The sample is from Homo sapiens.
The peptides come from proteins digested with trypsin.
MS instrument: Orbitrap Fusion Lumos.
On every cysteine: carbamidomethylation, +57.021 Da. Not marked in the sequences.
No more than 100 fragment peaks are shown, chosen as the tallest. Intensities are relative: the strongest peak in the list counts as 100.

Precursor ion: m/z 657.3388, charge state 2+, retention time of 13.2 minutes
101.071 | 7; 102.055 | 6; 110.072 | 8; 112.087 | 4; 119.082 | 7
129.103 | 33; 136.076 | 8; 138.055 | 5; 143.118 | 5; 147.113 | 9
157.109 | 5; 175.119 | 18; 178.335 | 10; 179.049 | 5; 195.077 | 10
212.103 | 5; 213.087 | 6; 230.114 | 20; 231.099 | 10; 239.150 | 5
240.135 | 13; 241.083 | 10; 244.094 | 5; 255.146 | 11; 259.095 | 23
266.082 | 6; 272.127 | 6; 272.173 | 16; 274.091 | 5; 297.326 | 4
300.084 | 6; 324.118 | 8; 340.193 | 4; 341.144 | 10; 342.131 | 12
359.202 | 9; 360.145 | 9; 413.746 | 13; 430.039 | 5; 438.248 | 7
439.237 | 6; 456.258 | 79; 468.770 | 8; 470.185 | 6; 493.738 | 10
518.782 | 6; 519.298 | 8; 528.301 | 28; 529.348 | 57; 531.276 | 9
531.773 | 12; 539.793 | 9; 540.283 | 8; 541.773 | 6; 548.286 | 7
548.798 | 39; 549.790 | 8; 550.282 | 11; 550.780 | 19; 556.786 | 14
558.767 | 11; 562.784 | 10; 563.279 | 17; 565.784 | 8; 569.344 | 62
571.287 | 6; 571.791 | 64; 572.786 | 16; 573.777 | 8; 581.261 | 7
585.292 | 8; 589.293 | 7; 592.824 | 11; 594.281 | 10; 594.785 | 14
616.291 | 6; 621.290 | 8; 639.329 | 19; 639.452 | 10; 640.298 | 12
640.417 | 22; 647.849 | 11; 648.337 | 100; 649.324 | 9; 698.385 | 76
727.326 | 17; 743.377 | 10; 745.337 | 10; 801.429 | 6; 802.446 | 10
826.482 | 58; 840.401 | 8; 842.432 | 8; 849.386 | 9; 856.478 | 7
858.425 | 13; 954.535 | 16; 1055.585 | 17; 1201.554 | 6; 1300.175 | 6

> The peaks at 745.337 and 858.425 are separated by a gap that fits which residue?
Subtraction gives 113.088, which matches the residue mass of leucine or isoleucine (L/I) (113.084).

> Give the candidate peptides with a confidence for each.
EETQKELPSPR
Conf.: 99%

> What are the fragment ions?
y1+ = 175.12; y2+ = 272.17; y3+ = 359.20; y4+ = 456.26; y5+ = 569.34; y6+ = 698.39; y7+ = 826.48; y7++ = 413.75; y8+ = 954.54; y9+ = 1055.59; y9++ = 528.30; y10++ = 592.82; b2+ = 259.10; b3+ = 360.15; b5+ = 616.29; b6+ = 745.34; b7+ = 858.43; y1-H2O+ = 157.11; y2-NH3+ = 255.15; y4-H2O+ = 438.25; y4-NH3+ = 439.24; y8-H2O++ = 468.77; y9-H2O++ = 519.30; b2-H2O+ = 241.08; b3-H2O+ = 342.13; b4-H2O+ = 470.19; b6-H2O+ = 727.33; b7-H2O+ = 840.40; a1+ = 102.06; a2+ = 231.10; parent-H2O++ = 648.34; int(TQ-H2O) = 212.10; int(TQ) = 230.11; immonium Q = 101.07; immonium R-NH3 = 112.09

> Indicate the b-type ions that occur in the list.
b2, b3, b5, b6 and b7.

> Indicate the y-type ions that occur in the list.
y1, y2, y3, y4, y5, y6, y7, y8, y9 and y10.